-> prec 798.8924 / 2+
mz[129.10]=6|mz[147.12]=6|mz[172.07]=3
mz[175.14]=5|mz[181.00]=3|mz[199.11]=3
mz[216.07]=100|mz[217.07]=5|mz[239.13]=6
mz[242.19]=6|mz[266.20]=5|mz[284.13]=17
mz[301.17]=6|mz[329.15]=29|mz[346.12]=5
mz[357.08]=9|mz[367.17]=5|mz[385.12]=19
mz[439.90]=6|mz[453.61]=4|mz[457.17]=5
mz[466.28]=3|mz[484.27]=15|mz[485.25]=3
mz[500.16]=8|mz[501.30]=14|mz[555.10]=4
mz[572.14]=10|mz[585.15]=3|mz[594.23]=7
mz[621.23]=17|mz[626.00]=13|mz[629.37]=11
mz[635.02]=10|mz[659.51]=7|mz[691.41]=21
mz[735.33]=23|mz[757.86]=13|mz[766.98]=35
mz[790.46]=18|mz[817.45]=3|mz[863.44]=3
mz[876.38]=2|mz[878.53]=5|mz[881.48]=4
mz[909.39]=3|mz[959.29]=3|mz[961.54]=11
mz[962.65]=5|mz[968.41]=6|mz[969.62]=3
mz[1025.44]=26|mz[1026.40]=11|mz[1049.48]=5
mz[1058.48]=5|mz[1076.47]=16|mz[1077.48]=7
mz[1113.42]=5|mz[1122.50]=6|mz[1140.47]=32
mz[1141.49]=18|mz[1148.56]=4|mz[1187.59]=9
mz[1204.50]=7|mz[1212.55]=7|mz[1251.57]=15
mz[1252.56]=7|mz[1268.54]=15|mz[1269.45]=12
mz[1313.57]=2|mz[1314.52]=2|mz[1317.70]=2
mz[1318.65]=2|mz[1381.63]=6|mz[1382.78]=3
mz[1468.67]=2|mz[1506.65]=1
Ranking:
* TNIQDGSM[+15.9949]LHVTHK (0.99)
Modifications: oxidation on M8
Molecular formula: C66H109N21O23S
Matched intensity: 62%
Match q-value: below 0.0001
Measured neutral mass: 1595.770 Da
Annotation:
m/z 147.12: y1
m/z 284.13: y2
m/z 385.12: y3
m/z 484.27: y4
m/z 621.23: y5
m/z 881.48: y7
m/z 968.41: y8
m/z 1025.44: y9
m/z 1140.47: y10
m/z 1268.54: y11
m/z 635.02: y11++
m/z 1381.63: y12
m/z 691.41: y12++
m/z 216.07: b2
m/z 329.15: b3
m/z 457.17: b4
m/z 572.14: b5
m/z 629.37: b6
m/z 1113.42: b10
m/z 1212.55: b11
m/z 1313.57: b12
m/z 129.10: y1-H2O
m/z 266.20: y2-H2O
m/z 367.17: y3-H2O
m/z 466.28: y4-H2O
m/z 1122.50: y10-H2O
m/z 1251.57: y11-NH3
m/z 199.11: b2-NH3
m/z 555.10: b5-NH3
m/z 959.29: b9-NH3
m/z 301.17: a3
m/z 485.25: y4 M+1
m/z 1026.40: y9 M+1
m/z 1141.49: y10 M+1
m/z 1252.56: y11-NH3 M+1
m/z 1269.45: y11 M+1
m/z 1314.52: b12 M+1
m/z 1382.78: y12 M+1

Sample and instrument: Digested with trypsin. Fragmentation was carried out by HCD, with Orbitrap Fusion as the instrument. Fragments were measured at unit resolution, so match them within 0.5 m/z.